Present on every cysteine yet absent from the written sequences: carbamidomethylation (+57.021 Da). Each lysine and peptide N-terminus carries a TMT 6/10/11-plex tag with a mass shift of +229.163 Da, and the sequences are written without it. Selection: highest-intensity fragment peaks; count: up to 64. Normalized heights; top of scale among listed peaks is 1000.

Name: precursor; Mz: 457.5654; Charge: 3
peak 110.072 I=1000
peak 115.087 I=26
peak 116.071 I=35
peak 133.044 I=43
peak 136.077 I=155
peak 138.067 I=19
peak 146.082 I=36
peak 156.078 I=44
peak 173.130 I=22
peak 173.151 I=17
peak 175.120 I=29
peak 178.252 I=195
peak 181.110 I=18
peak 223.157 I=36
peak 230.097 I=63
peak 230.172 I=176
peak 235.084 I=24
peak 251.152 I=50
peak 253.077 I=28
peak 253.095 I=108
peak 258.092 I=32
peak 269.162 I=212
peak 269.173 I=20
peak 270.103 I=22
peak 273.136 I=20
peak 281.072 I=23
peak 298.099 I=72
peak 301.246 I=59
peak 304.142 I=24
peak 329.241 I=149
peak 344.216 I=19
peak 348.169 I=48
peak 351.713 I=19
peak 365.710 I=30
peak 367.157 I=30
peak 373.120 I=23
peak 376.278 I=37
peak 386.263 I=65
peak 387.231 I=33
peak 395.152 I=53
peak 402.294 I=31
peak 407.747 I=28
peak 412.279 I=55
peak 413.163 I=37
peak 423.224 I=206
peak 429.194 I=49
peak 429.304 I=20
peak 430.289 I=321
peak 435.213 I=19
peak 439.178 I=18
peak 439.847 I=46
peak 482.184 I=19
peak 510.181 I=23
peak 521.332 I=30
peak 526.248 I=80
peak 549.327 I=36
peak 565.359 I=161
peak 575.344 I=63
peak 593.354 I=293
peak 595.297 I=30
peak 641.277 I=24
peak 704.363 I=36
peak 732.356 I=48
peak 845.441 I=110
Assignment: VTYHDPCHL
Confidence: confident, 99%
Runners-up: none close
Precursor error: +6.7 ppm | Matched intensity: 75% | Bond coverage: 7 of 8 | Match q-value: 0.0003 | From protein: Glycolate oxidase iron-sulfur subunit (Dhaf_4517, B8FWM0) | Precursor neutral mass: 1369.674 Da | Termini: one end was not made by the enzyme
Interpreted peaks:
110.072 → immonium H
133.044 → immonium C(cam)
136.077 → immonium Y
230.097 → internal PC-CO
230.172 → cleaved tag
251.152 → y2-H2O
253.095 → internal HD
258.092 → internal PC
269.162 → y2
270.103 → internal CH-CO
298.099 → internal CH
301.246 → a1
329.241 → b1
365.710 → b4²⁺
373.120 → internal DPC
395.152 → internal PCH
402.294 → a2
412.279 → b2-H2O
423.224 → b5²⁺
429.194 → y3
430.289 → b2
510.181 → internal HDPC
526.248 → y4
565.359 → a3
575.344 → b3-H2O
593.354 → b3
641.277 → y5
845.441 → b5

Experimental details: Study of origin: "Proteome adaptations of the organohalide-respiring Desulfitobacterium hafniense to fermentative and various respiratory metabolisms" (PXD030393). The sample comes from Desulfitobacterium hafniense DCB-2. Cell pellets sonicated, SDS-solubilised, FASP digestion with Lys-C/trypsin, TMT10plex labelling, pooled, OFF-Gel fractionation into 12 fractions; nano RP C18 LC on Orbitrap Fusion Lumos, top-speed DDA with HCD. Sample details: strain: DCB-2; material: cells; extract: OFF-Gel peptide fraction; fraction: 08. The peptides come from proteins digested with trypsin. Instrument = Orbitrap Fusion Lumos; fragmentation = HCD.